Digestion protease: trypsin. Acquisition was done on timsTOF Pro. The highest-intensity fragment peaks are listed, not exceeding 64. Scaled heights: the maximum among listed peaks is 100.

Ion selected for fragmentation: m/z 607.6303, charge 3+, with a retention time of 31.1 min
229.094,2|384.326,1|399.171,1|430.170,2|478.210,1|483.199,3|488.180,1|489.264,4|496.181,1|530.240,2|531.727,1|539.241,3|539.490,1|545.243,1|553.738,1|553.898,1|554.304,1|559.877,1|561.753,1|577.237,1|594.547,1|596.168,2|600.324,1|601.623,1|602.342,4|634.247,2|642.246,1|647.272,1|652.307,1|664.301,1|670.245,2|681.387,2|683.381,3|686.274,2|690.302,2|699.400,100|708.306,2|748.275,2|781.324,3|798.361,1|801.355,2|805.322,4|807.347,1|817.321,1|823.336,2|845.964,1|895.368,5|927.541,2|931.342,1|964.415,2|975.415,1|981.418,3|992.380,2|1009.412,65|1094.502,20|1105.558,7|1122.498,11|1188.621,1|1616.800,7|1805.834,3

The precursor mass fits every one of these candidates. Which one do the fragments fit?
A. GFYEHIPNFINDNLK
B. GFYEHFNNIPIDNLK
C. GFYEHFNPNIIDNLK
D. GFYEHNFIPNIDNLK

Answer: B

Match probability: 99%
Annotation:
ion	m/z
int NN	229.094
int YEH	430.170
y4	489.264
b9 2+	561.753
int FYEH	577.237
y5	602.342
y6-H2O	681.387
y6	699.400
b6	781.324
b7	895.368
a8	981.418
b8-NH3	992.380
b8	1009.412
a9	1094.502
b9	1122.498
y13	1616.800